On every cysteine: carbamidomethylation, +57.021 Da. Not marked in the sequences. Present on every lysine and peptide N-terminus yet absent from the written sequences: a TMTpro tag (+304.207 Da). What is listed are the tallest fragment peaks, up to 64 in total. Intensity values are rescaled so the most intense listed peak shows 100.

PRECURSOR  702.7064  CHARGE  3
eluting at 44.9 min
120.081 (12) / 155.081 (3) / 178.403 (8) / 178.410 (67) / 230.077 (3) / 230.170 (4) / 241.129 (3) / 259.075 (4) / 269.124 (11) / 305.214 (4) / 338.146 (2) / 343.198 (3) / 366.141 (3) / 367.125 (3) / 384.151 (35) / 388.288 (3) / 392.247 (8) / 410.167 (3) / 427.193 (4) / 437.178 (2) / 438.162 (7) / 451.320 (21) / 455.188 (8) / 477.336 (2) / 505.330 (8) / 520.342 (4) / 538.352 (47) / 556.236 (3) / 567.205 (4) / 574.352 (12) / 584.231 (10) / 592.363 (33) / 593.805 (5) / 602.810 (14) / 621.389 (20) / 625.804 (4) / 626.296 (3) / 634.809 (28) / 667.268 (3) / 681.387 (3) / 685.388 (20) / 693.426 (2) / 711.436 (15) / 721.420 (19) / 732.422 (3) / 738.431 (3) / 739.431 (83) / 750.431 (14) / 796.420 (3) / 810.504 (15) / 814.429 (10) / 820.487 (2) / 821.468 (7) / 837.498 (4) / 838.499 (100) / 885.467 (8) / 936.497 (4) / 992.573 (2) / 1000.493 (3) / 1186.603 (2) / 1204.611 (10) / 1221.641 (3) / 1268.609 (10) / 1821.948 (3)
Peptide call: SLSFVPGNDAEM[+15.9949]SK
Est. probability: 99%
PTMs: oxidation on M12
Error: +0.6 ppm
Cleavages seen: 12 of 13
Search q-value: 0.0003
Residues whose order the peaks leave open: P6-G7
Ion assignments: imm. F = 120.08; int(PG) = 155.08; int(ND) = 230.08; int(PGN) = 269.12; tag ion = 305.21; y3++ = 343.20; int(PGND) = 384.15; b1 = 392.25; y1 = 451.32; int(PGNDA) = 455.19; a2 = 477.34; b2 = 505.33; y2-H2O = 520.34; y2 = 538.35; b3-H2O = 574.35; int(PGNDAE) = 584.23; b3 = 592.36; y9-CH4SO++ = 602.81; y3-CH4SO = 621.39; y9-H2O++ = 625.80; y9-NH3++ = 626.30; y9++ = 634.81; y3 = 685.39; a4 = 711.44; b4-H2O = 721.42; b4 = 739.43; y4-CH4SO = 750.43; y4-H2O = 796.42; a5 = 810.50; y4 = 814.43; b5-H2O = 820.49; y5-CH4SO = 821.47; b5 = 838.50; y5 = 885.47; y6-CH4SO = 936.50; b7 = 992.57; y6 = 1000.49; b9-NH3 = 1204.61; b9 = 1221.64; y9 = 1268.61

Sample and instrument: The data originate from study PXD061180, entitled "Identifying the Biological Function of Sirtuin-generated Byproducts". This sample is of Homo sapiens origin. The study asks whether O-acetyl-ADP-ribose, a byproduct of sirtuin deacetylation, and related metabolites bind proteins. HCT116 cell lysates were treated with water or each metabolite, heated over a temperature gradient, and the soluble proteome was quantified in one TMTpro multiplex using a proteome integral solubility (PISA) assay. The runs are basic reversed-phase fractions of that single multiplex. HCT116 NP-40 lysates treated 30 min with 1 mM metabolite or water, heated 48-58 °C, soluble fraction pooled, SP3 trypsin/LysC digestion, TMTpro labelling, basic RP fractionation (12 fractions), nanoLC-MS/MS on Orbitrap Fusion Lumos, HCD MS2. Conditions of this sample: strain: HCT116; material: cell lysate; extract: soluble fraction after 48-58 °C heat gradient; multiplexed treatments: water control, O-acetyl-ADP-ribose, ADP-ribose, nicotinamide, NAD, AMP (1 mM each). Protein digestion was performed with trypsin. Recorded with HCD fragmentation (instrument: Orbitrap Fusion Lumos).